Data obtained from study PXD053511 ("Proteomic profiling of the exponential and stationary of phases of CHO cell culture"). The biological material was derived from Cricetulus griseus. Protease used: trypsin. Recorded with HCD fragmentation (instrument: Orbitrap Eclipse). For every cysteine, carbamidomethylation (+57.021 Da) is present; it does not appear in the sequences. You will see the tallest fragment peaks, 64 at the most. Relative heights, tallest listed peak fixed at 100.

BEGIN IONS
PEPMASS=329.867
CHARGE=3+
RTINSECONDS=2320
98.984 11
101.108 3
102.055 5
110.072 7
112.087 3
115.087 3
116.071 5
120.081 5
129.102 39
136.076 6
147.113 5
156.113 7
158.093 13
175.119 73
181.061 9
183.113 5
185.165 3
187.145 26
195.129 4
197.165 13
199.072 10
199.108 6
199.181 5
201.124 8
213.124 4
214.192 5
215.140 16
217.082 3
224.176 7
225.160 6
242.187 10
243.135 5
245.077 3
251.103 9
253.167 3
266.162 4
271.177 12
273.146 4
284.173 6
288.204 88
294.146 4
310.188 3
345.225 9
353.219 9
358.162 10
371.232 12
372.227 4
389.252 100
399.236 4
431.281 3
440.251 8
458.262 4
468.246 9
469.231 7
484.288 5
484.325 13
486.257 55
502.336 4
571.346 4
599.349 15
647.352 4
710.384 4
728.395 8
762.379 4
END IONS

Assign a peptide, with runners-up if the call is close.
KLEDLTLR
Assignment confidence: 99%
Other possibilities: -

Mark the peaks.
101.11 is a1 | 102.06 is E immonium | 112.09 is R-NH3 immonium | 158.09 is y1-NH3 | 175.12 is y1 | 187.15 is internal LT-CO | 195.13 is y3++ | 214.19 is a2 | 215.14 is internal LT | 217.08 is internal ED-CO | 224.18 is b2-H2O | 225.16 is b2-NH3 | 242.19 is b2 | 243.14 is internal LE | 245.08 is internal ED | 271.18 is y2-NH3 | 288.20 is y2 | 353.22 is b3-H2O | 358.16 is internal LED | 371.23 is b3 | 372.23 is y3-NH3 | 389.25 is y3 | 458.26 is a4 | 468.25 is b4-H2O | 469.23 is b4-NH3 | 484.33 is y4-H2O | 486.26 is b4 | 502.34 is y4 | 728.40 is y6-H2O

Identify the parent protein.
Hypoxia up-regulated protein 1 (HYOU1, Q60432), residues 722 to 729 (other genes whose proteins hold it: 2).

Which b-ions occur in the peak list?
b2, b3 and b4.